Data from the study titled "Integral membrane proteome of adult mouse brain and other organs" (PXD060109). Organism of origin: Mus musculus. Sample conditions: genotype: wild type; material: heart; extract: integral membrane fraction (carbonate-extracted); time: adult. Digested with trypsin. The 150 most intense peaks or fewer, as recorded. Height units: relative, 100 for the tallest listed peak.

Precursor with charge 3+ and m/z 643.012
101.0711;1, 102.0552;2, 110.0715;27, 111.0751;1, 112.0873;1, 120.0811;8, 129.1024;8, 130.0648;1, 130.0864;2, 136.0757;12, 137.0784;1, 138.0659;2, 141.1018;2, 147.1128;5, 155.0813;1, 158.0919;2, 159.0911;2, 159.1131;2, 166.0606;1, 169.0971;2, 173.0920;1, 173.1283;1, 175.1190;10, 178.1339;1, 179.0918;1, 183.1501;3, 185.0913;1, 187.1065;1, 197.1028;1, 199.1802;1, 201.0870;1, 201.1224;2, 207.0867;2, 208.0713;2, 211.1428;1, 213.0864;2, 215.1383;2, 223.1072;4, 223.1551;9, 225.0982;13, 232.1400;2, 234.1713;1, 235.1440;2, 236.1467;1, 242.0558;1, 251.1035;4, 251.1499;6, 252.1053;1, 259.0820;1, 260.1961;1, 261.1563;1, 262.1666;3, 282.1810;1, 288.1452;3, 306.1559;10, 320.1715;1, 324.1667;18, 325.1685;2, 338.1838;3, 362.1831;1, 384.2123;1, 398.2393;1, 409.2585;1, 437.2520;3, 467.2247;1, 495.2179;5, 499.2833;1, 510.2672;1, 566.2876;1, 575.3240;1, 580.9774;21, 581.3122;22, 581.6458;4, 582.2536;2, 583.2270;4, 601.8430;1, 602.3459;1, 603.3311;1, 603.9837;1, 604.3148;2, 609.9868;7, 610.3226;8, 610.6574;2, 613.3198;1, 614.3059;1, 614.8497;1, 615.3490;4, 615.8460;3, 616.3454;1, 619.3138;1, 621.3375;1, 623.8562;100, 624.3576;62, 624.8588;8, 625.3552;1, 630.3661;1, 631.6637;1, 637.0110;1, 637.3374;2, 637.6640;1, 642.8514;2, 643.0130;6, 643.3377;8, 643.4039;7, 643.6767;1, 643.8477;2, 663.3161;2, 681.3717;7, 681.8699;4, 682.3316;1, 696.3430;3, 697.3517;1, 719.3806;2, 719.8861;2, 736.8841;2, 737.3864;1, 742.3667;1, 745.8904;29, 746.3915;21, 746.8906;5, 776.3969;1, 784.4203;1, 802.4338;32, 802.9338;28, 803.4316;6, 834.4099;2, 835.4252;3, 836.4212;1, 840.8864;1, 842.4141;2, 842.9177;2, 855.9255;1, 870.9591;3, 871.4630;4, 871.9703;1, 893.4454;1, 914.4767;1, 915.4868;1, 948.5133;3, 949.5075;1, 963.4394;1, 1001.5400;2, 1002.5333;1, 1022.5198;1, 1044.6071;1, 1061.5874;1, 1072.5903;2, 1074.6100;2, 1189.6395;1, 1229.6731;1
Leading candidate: VSHIEDPALIRWTYAR (99%)
Calculated mass: 1926.0112 Da
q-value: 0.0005
Species: Mus musculus
Precursor neutral mass: 1926.014 Da
Order not fixed by the main ion series: A8-R11, T13-A15
Peaks accounted for: 175.12 y1, 510.27 y4, 696.34 y5, 575.32 y9++, 623.86 y10++, 681.37 y11++, 745.89 y12++, 802.43 y13++, 870.96 y14++, 580.98 y14+++, 914.48 y15++, 609.99 y15+++, 187.11 b2, 324.17 b3, 437.25 b4, 566.29 b5, 158.09 y1-NH3, 835.43 y6-NH3, 948.51 y7-NH3, 1061.59 y8-NH3, 1229.67 y10-NH3, 614.85 y10-H2O++, 615.35 y10-NH3++, 736.88 y12-H2O++, 169.10 b2-H2O, 306.16 b3-H2O, 663.32 b6-H2O, 159.11 a2, 409.26 a4, 637.01 parent-H2O+++, 637.34 parent-NH3+++, 643.01 parent+++, 185.09 internal-DP-CO, 197.10 internal-SH-CO, 207.09 internal-SH-H2O, 213.09 internal-DP, 223.16 internal-HI-CO, 225.10 internal-SH, 251.15 internal-HI, 282.18 internal-PAL, 320.17 internal-SHI-H2O, 338.18 internal-SHI, 467.22 internal-SHIE, 495.22 internal-HIED, 102.06 E immonium, 110.07 H immonium, 112.09 R-NH3 immonium, 136.08 Y immonium, 159.09 W immonium, 111.08 H immonium iso1, 137.08 Y immonium iso1, 325.17 b3 iso1, 581.31 y14+++ iso1, 581.65 y14+++ iso2, 610.32 y15+++ iso1, 610.66 y15+++ iso2, 615.85 y10-NH3++ iso1, 616.35 y10-NH3++ iso2, 624.36 y10++ iso1, 624.86 y10++ iso2, 625.36 y10++ iso3, 681.87 y11++ iso1, 697.35 y5 iso1, 737.39 y12-H2O++ iso1, 746.39 y12++ iso1, 746.89 y12++ iso2, 802.93 y13++ iso1, 803.43 y13++ iso2, 836.42 y6-NH3 iso1, 871.46 y14++ iso1, 871.97 y14++ iso2